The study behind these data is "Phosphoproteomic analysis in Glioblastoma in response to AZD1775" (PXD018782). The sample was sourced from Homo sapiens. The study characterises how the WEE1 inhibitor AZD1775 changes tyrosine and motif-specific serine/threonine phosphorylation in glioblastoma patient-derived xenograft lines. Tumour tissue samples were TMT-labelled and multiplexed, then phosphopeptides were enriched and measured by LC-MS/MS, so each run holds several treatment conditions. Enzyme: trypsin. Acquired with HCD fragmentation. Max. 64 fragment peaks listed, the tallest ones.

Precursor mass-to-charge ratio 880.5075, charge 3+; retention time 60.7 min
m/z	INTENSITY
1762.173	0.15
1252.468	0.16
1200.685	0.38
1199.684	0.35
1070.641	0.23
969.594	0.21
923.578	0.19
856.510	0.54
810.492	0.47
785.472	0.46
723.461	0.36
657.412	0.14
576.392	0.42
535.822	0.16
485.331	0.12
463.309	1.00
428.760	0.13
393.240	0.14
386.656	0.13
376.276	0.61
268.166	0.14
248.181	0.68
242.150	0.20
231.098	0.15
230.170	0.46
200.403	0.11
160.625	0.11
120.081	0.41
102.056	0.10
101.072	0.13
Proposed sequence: (tmt)-LQSVQALTEIQEFISFISK(tmt) 0.99
Chemical formula: C116[13C]8H201N25[15N]2O35 | Monoisotopic mass: 2638.4987 Da | Mass error: +0.7 ppm | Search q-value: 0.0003 | From protein: DNA-dependent protein kinase catalytic subunit (PRKDC, P78527) | Location: 3129-3147 | Measured neutral mass: 2638.501 Da | Order not shown by the fragments: L1-V4, I10-E12
Marked peaks:
463.31 y_2
376.28 y_1
856.51 b_6
810.49 y_5
230.17 tag ion
785.47 b_5
576.39 y_3
120.08 imm F
1200.69 b_9+i
723.46 y_4
1199.68 b_9
1070.64 b_8
969.59 b_7
242.15 IQ internal
923.58 y_6
535.82 y_7^2
231.10 TE internal
657.41 b_4
101.07 imm Q
102.06 imm E